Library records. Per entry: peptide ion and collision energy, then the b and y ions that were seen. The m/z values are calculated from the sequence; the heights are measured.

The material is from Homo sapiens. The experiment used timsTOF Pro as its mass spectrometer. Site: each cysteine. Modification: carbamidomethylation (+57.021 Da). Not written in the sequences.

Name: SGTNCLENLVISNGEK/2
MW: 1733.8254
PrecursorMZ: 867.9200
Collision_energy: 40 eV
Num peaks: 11
360.151 23 b4+
447.220 32 y4+
534.252 100 y5+
647.336 30 y6+
746.404 34 y7+
762.309 36 b7+
859.488 33 y8+
973.531 24 y9+
989.436 41 b9+
1102.574 23 y10+
1215.658 90 y11+

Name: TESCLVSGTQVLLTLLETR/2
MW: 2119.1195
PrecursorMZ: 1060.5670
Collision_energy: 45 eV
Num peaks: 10
478.160 76 b4+
518.293 58 y4+
591.244 88 b5+
690.313 43 b6+
732.425 100 y6+
777.345 89 b7+
958.593 58 y8+
1162.541 56 b11+
1430.821 72 y13+
1529.890 57 y14+

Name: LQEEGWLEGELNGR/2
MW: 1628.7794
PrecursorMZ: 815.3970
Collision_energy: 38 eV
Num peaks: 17
242.150 64 b2+
346.183 99 y3+
371.193 60 b3+
459.267 60 y4+
500.235 66 b4+
557.257 52 b5+
645.331 96 y6+
743.336 73 b6+
774.374 86 y7+
856.420 47 b7+
887.458 100 y8+
985.463 14 b8+
1073.537 47 y9+
1130.559 46 y10+
1171.527 40 b10+
1259.601 34 y11+
1388.644 51 y12+